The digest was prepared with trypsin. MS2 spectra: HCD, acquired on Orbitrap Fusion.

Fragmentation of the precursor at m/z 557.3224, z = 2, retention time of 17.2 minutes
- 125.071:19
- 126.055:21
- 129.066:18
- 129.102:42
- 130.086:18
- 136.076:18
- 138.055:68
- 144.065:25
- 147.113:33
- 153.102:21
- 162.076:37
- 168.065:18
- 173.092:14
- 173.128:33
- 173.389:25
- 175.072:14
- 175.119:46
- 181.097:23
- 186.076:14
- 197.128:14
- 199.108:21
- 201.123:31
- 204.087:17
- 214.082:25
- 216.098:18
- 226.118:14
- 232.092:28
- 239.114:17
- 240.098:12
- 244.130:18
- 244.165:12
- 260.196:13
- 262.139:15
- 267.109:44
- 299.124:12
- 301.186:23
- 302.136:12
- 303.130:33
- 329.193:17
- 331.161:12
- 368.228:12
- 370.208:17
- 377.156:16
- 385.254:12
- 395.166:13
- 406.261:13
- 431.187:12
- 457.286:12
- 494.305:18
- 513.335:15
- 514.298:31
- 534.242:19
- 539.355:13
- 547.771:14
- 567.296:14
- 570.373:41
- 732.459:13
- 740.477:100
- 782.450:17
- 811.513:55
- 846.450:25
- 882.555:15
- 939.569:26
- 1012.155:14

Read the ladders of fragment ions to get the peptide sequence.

In neutral form, the 2+ precursor at m/z 557.3224 has a mass of 1112.630 Da.

y-ion series, C-terminus onward, starting at 19.018 (water plus a proton):
y1 147.113: +128.095 = K
y3 301.186: +154.073 = possibly G + P
y4 457.286: +156.100 = R
y5 570.373: +113.087 = L/I
y7 740.477: +170.104 = possibly A + V, or G + L/I
y8 811.513: +71.036 = A
y9 882.555: +71.042 = A
y10 939.569: +57.014 = G
Subtracting the last y ion from MH+: 174.07 = perhaps S + S

b series | from N-terminus | start H+ (1.007):
b2 175.072: +174.065 = perhaps S + S
b3 232.092: +57.020 = G
b4 303.130: +71.038 = A
b? 431.187: +128.057 = possibly Q, or A + G

Between the cleavages of b 431.187 and y 740.477, by the precursor mass: 57.02 = G
Between the cleavages of b 431.187 and y 570.373, by the precursor mass: 113.08 = L/I

What the steps support is [gap 174.065]GAAGLLR[gap 154.073]K; they leave the rest open. I and L are not distinguished.

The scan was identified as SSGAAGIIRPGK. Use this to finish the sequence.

SS accounts for the 174.065 gap (calc. 174.064).
PG accounts for the 154.073 gap (calc. 154.074).
Total: 1112.630 Da calculated, 1112.630 Da from the precursor.

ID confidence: firm
What each peak is: 147.113 y1, 301.186 y3, 457.286 y4, 570.373 y5, 740.477 y7, 811.513 y8, 406.261 y8^2+, 882.555 y9, 939.569 y10, 175.072 b2, 232.092 b3, 303.130 b4, 431.187 b6, 129.102 y1-H2O, 130.086 y1-NH3, 214.082 b3-H2O, 216.098 SGA internal